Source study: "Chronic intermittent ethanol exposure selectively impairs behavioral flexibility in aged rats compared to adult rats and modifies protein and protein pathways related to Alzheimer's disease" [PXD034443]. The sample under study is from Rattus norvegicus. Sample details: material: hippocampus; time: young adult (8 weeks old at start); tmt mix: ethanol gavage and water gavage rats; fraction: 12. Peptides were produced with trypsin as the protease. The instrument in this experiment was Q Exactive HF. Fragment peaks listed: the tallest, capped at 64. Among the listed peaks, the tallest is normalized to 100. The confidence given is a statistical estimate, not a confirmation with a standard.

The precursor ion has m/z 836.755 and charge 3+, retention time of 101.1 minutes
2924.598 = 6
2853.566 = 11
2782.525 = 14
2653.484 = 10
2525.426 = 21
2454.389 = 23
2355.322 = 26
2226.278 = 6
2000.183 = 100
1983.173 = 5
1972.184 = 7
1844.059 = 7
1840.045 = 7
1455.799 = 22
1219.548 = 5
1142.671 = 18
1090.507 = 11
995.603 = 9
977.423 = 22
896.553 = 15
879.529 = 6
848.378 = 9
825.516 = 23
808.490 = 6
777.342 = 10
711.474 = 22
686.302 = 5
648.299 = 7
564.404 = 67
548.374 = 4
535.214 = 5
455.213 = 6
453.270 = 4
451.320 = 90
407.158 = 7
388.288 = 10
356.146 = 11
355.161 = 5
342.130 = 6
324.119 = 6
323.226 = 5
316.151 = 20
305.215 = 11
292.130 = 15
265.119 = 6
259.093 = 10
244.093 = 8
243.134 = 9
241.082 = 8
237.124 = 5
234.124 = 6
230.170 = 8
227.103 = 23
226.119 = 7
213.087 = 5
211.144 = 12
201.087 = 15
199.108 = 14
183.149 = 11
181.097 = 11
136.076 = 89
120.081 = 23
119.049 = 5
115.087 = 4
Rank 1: YQDQLEAEIEETYANFIK[TMTpro] - confident, 99%
Modified residues: a TMTpro tag on K18; Share of listed intensity explained: 51%; Backbone bonds with an ion: 14 of 17; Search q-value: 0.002; Observed mass: 2507.243 Da; Stretches of unproven order: Y1-Q2, E11-Y13
Matched peaks:
451.32 y1 +K[TMTpro]
564.40 y2 +I
711.47 y3 +F
825.52 y4 +N
896.55 y5 +A
292.13 b2 +YQ
407.16 b3 +D
535.21 b4 +Q
648.30 b5 +L
777.34 b6 +E
848.38 b7 +A
977.42 b8 +E
1090.51 b9 +I
1219.55 b10 +E
808.49 y4-NH3
879.53 y5-NH3
201.09 internal EA
237.12 internal TY-CO
241.08 internal EE-H2O
243.13 internal LE
244.09 internal QD
259.09 internal EE
265.12 internal TY
120.08 immonium F
136.08 immonium Y
305.22 intact tag